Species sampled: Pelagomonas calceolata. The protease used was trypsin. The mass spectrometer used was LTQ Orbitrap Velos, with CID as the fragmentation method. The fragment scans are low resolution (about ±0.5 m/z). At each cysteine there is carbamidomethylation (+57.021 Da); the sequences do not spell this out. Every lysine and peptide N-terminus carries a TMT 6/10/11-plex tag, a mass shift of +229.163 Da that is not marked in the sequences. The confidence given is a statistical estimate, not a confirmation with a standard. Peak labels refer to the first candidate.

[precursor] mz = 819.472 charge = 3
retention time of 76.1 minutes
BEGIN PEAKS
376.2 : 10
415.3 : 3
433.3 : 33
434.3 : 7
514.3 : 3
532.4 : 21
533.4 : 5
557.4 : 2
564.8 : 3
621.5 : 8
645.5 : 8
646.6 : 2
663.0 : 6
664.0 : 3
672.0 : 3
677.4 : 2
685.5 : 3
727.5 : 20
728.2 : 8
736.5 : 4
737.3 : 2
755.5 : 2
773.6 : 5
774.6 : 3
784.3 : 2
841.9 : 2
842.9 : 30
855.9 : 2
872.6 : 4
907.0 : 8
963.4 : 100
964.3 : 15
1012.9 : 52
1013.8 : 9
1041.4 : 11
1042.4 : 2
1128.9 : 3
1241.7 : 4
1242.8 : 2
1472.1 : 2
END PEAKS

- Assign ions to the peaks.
  m/z 376.2: y1
m/z 415.3: y2-H2O
m/z 433.3: y2
m/z 434.3: y2 isotope
m/z 514.3: y3-H2O
m/z 532.4: y3
m/z 533.4: y3 isotope
m/z 557.4: b3
m/z 621.5: b9 2+
m/z 645.5: y4
m/z 646.6: y4 isotope
m/z 663.0: b10-H2O 2+
m/z 672.0: b10 2+
m/z 685.5: b4
m/z 727.5: b11-H2O 2+
m/z 736.5: b11 2+
m/z 755.5: y5-H2O
m/z 773.6: y5
m/z 774.6: y5 isotope
m/z 842.9: b13 2+
m/z 872.6: y6
m/z 963.4: b15 2+
m/z 1012.9: b16 2+
m/z 1041.4: b17 2+
m/z 1241.7: b9
m/z 1242.8: b9 isotope

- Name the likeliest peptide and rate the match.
  1. DVLQQEDALTEIVQLVGK [99%]

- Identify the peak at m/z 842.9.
  The signal at m/z 842.9 corresponds to b13 2+, namely the first 13 residues (DVLQQEDALTEIV), charge 2+.